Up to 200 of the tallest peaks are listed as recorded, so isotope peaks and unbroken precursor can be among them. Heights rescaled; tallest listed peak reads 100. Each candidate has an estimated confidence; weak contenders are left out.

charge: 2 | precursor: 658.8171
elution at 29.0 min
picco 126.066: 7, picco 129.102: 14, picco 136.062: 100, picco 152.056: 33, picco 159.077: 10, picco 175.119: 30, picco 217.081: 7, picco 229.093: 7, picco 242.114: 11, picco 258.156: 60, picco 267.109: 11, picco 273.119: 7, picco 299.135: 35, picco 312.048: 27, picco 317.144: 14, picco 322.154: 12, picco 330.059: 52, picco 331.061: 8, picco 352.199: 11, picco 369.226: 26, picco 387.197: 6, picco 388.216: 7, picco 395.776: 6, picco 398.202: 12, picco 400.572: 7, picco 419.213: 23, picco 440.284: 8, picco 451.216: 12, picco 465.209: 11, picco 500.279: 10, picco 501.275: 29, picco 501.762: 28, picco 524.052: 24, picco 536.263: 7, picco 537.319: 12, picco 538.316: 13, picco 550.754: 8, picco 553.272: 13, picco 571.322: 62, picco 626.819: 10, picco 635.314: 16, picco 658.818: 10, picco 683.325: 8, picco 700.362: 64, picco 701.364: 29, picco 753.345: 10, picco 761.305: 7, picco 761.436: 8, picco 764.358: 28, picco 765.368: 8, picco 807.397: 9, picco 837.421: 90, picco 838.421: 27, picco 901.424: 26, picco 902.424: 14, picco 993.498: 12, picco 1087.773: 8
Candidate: ASTGVHEALEM[+15.9949]R
ID confidence: 0.99
Modifications: oxidation on M11; Elemental formula: C53H89N17O20S; Precursor error: +0.5 ppm; Bond coverage: 8 of 11; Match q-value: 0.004; Organism: Saccharomyces cerevisiae; Measured neutral mass: 1315.620 Da
Peak labels: y1 (175.119), y2 (322.154), y5 (635.314), y6 (764.358), y7 (901.424), y7++ (451.216), b2 (159.077), b4 (317.144), b6 (553.272), b8 (753.345), y2-CH4SO (258.156), y3-CH4SO (387.197), y4-CH4SO (500.279), y5-CH4SO (571.322), y6-CH4SO (700.362), y7-CH4SO (837.421), y7-CH4SO++ (419.213), b3-H2O (242.114), b4-H2O (299.135), b5-H2O (398.202), p-CH4SO++ (626.819), p++ (658.818), y6-CH4SO isotope (701.364), y6 isotope (765.368), y7-CH4SO isotope (838.421), y7 isotope (902.424)

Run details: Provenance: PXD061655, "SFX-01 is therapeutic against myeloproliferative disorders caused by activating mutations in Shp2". The sample originates from Mus musculus. Experimental condition: material: CD11b+ myeloid bone marrow cells; genotype: Ptpn11 D61G heterozygous; time: 2 h; medium: serum-free medium; extract: TiO2-enriched phosphopeptides. Peptides were generated by digestion with trypsin. Data were collected on Q Exactive.